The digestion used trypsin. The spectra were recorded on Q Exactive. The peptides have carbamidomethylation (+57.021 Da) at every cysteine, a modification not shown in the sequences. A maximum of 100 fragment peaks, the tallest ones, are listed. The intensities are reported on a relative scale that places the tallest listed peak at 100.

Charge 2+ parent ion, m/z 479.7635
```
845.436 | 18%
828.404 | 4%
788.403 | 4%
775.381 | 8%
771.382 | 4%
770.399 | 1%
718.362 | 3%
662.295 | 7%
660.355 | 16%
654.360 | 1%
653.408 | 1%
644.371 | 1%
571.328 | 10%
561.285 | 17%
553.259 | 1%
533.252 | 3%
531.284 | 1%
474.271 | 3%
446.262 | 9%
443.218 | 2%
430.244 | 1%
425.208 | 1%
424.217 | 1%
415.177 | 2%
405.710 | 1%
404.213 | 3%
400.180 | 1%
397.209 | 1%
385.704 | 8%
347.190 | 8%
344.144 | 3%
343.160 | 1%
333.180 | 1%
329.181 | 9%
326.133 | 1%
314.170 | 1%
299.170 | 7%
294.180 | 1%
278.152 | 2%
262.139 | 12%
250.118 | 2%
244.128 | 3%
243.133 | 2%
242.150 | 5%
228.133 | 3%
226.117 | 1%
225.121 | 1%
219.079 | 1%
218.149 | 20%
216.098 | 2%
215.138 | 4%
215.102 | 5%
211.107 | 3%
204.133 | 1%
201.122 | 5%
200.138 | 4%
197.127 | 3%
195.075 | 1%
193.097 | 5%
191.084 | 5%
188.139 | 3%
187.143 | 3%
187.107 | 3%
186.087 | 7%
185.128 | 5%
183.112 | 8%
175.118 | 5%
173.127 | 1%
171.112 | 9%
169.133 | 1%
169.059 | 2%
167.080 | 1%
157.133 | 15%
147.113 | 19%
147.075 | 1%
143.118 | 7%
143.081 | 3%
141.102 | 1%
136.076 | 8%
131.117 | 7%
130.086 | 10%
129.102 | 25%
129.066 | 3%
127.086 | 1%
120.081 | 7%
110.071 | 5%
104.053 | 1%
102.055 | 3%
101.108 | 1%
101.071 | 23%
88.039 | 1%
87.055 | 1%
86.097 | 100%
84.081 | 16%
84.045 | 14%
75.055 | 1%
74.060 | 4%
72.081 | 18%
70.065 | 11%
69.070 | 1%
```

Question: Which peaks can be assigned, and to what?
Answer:
* 147.113 = y1+
* 218.149 = y2+
* 347.190 = y3+
* 446.262 = y4+
* 561.285 = y5+
* 660.355 = y6+
* 845.436 = y8+
* 171.112 = b2+
* 299.170 = b3+
* 129.102 = y1-H2O+
* 130.086 = y1-NH3+
* 200.138 = y2-H2O+
* 201.122 = y2-NH3+
* 329.181 = y3-H2O+
* 770.399 = y7-H2O+
* 771.382 = y7-NH3+
* 385.704 = y7-H2O++
* 828.404 = y8-NH3+
* 143.118 = a2+
* 186.087 = int. GQ
* 187.107 = int. VD-CO
* 215.102 = int. VD
* 228.133 = int. QV
* 314.170 = int. VDV
* 326.133 = int. DVE-H2O
* 343.160 = int. QVD
* 344.144 = int. DVE
* 400.180 = int. GQVD
* 72.081 = Imm-V
* 84.045 = Imm-E-H2O
* 84.081 = Imm-K-NH3
* 86.097 = Imm-L/I
* 88.039 = Imm-D
* 101.071 = Imm-Q
* 101.108 = Imm-K
* 102.055 = Imm-E

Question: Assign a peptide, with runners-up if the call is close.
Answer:
1. LGQVDVEAK	0.99